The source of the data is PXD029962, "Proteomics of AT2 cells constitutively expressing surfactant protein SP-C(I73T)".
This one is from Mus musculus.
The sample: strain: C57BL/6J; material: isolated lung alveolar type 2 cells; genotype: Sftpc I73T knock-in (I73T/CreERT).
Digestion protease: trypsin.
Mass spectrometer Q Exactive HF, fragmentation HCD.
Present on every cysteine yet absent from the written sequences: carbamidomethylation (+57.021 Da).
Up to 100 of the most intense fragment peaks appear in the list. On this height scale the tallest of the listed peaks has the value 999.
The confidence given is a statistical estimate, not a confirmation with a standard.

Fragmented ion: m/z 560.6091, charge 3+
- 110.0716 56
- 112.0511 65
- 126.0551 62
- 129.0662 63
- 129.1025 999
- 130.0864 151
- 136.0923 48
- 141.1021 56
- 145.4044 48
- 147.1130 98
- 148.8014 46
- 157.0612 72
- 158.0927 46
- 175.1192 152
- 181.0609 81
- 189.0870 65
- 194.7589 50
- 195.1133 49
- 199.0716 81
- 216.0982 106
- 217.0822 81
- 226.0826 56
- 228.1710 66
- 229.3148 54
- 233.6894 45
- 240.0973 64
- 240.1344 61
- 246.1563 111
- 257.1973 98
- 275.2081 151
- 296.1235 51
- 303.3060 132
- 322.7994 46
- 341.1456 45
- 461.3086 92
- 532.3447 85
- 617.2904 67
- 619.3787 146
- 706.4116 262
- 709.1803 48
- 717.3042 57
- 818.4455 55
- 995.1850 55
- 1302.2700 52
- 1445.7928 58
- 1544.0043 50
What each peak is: y1 at 147.1130; y2 at 275.2081; y4 at 461.3086; y5 at 532.3447; y6 at 619.3787; y7 at 706.4116; b6 at 717.3042; y1-H2O at 129.1025; y1-NH3 at 130.0864; y2-H2O at 257.1973; b2-H2O at 226.0826; a2 at 216.0982
Match: NEKSEEEQSSASVKK
How sure: very high, 99%
Mods: none; Chemical formula: C67H114N20O30; Theoretical neutral mass: 1678.8010 Da; Intensity explained: 51%; Bonds covered: 7 of 14; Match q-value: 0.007; Taxon: Mus musculus; Measured neutral mass: 1678.805 Da